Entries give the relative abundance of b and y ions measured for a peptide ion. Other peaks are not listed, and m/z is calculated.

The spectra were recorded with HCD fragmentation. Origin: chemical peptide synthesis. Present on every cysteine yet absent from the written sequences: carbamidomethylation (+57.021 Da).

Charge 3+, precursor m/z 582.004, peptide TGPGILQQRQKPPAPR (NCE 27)
[
159.08:11 "b2",
269.16:22 "y5++",
313.15:11 "b4",
426.23:11 "b5",
440.26:11 "y4",
537.31:56 "y5",
539.32:17 "b6",
603.35:28 "y10++",
604.35:28 "b11++",
659.89:100 "y11++",
716.43:22 "y12++",
744.94:50 "y13++",
793.47:56 "y7",
821.98:17 "y15++"
]

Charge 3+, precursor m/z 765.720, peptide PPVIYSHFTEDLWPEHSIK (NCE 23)
[
643.81:67 "b11++",
700.35:67 "b12++",
710.38:100 "y6",
793.39:33 "b13++",
896.46:33 "y7"
]

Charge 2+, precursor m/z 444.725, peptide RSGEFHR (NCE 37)
[
175.12:100 "y1",
244.14:1 "b2",
301.16:3 "b3",
312.18:7 "y2",
357.67:6 "b6++",
366.67:5 "y6++",
430.20:48 "b4",
459.25:14 "y3",
577.27:42 "b5",
588.29:3 "y4",
645.31:14 "y5",
714.33:22 "b6",
732.34:33 "y6"
]

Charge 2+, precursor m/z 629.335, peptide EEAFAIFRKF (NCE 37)
[
166.09:10 "y1",
259.09:44 "b2",
294.18:10 "y2",
330.13:19 "b3",
355.72:4 "y5++",
391.24:5 "y6++",
450.28:13 "y3",
464.77:4 "y7++",
477.20:3 "b4",
500.29:2 "y8++",
597.35:47 "y4",
710.43:58 "y5",
781.47:100 "y6",
928.54:52 "y7",
999.58:45 "y8",
1092.58:2 "b9",
1128.62:2 "y9"
]

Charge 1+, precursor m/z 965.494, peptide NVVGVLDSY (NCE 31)
[
182.08:7 "y1",
214.12:77 "b2",
269.11:18 "y2",
313.19:43 "b3",
370.21:100 "b4",
384.14:6 "y3",
469.28:36 "b5",
497.22:6 "y4",
582.36:4 "b6",
596.29:1 "y5",
653.31:3 "y6",
697.39:2 "b7",
752.38:5 "y7",
784.42:2 "b8"
]

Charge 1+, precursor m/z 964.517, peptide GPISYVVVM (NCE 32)
[
150.06:4 "y1",
155.08:81 "b2",
249.13:21 "y2",
268.17:77 "b3",
348.20:3 "y3",
355.20:67 "b4",
518.26:61 "b5",
617.33:100 "b6",
716.40:48 "b7",
815.47:8 "b8"
]